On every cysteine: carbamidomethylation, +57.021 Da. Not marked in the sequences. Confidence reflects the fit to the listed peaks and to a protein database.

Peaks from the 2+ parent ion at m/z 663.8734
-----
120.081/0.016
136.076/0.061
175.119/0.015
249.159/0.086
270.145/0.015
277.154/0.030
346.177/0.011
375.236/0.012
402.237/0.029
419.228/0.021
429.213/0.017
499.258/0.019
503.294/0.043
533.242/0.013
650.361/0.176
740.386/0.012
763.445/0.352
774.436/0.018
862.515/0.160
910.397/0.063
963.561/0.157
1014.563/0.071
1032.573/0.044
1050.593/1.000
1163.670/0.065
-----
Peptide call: YLSTVLFQSLR, 0.99
Modifications: none
Formula: C62H99N15O17
Intensity explained: 87%
Bonds covered: 9 of 10
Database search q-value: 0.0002
Measured neutral mass: 1325.732 Da
Order taken from the database: S9-L10
What each peak is:
-----
120.081/0.016 = imm(F)
136.076/0.061 = imm(Y)
175.119/0.015 = y1+
249.159/0.086 = a2+
270.145/0.015 = ?
277.154/0.030 = b2+
346.177/0.011 = b3-H2O+
375.236/0.012 = y3+
402.237/0.029 = ?
419.228/0.021 = ?
429.213/0.017 = ?
499.258/0.019 = ?
503.294/0.043 = y4+
533.242/0.013 = ?
650.361/0.176 = y5+
740.386/0.012 = ?
763.445/0.352 = y6+
774.436/0.018 = ?
862.515/0.160 = y7+
910.397/0.063 = ?
963.561/0.157 = y8+
1014.563/0.071 = ?
1032.573/0.044 = ?
1050.593/1.000 = y9+
1163.670/0.065 = y10+
-----

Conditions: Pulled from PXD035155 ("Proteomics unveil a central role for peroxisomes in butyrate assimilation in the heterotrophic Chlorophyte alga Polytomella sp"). Species sampled: Polytomella sp. SAG 198.80. Conditions of this sample: strain: SAG 198.80; material: cells; medium: HBP medium with butyrate (1 gC/L); time: exponential growth phase. Cleavage enzyme: trypsin. The measurements were made on Q Exactive HF.